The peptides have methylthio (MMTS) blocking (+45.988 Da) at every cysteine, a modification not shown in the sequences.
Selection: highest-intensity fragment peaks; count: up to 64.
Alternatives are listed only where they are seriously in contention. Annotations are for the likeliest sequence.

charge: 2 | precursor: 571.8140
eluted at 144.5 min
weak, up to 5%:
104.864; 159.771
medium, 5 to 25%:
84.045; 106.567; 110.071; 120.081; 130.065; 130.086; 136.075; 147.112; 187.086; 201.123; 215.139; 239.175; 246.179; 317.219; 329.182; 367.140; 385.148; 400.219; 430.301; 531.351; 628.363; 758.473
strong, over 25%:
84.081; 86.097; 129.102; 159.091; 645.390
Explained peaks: y1 +K = 147.112, y2 +V = 246.179, y3 +A = 317.219, y4 +L = 430.301, y5 +T = 531.351, y6 +N = 645.390, y7 +L = 758.473, b3 +(pyro)-QSW = 385.148, y1-H2O = 129.102, y1-NH3 = 130.086, y6-NH3 = 628.363, b3-H2O = 367.140, a1 = 84.045, TL internal = 215.139, LNT internal = 329.182, NTLA internal = 400.219, imm. K-NH3 = 84.081, imm. L/I = 86.097, imm. W = 159.091
Matches:
- (pyro)-QSWLNTLAVK [firm]
Theoretical neutral mass: 1141.6132 Da; Precursor mass error: +0.3 ppm; Matched intensity: 80%; Cleavages seen: 7 of 9; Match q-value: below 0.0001; Protein match: Probable transporter AQR1 (AQR1, P53943); Position in protein: 563-572; Species: Saccharomyces cerevisiae

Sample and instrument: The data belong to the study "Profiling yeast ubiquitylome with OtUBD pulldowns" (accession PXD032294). Species of origin: Saccharomyces cerevisiae. Conditions of this sample: material: whole cell lysate, affinity pulldown eluate; medium: YPD; time: mid-exponential phase. The proteins had been digested by trypsin. The data come from Q Exactive.